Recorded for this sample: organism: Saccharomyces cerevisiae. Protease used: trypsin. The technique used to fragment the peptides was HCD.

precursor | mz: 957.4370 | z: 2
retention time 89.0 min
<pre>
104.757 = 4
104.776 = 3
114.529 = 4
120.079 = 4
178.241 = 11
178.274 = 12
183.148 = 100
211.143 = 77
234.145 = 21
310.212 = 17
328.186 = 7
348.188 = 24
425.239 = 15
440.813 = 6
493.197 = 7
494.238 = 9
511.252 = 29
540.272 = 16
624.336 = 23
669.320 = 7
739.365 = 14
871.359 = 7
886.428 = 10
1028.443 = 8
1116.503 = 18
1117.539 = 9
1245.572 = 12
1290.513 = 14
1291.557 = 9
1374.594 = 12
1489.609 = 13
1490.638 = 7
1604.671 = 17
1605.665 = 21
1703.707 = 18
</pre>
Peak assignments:
y2: 234.145
y3: 348.188
y4: 511.252
y5: 624.336
y6: 739.365
y7: 886.428
y9: 1116.503
y10: 1245.572
y11: 1374.594
y12: 1489.609
y13: 1604.671
y14: 1703.707
b2: 211.143
b3: 310.212
b4: 425.239
b5: 540.272
b6: 669.320
b9: 1028.443
b11: 1290.513
a2: 183.148
internal IVD: 328.186
imm F: 120.079
y13 13C: 1605.665
Leading candidate: PIVDDEETEFDIYNSK
Certainty: near certain
Competing matches: none
Molecular formula: C84H124N18O33 | Calculated mass: 1912.8578 Da | Mass error: +0.9 ppm | Matched intensity: 85% | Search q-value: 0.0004 | Measured neutral mass: 1912.859 Da | Cleavage: one end was not made by the enzyme | Stretches of unproven order: P1-I2, T8-E9, S15-K16